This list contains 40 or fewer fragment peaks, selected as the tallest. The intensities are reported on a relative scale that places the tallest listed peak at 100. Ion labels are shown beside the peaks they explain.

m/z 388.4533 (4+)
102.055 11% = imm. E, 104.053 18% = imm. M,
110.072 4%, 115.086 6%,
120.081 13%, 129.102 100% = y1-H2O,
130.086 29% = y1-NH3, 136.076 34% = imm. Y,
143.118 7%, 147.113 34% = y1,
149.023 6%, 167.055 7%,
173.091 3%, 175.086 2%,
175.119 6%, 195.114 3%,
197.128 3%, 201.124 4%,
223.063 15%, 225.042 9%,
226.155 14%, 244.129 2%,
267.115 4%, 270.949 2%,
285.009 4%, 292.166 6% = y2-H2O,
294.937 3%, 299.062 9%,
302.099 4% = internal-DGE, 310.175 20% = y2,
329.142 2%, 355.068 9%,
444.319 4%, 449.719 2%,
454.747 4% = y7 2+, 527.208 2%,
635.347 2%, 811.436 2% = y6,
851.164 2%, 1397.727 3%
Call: VKDGENPKEIMYK, 90%
PTMs: none; Molecular formula: C68H111N17O22S; Error: +2.0 ppm; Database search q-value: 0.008; From protein: 6-phospho-beta-glucosidase (bglA, A0A0B7GVP2); Neutral mass: 1549.784 Da

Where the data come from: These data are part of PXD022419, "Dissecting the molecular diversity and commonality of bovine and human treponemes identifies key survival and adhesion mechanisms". Sample details: material: cell pellet. Protease: trypsin. Source instrument: Q Exactive.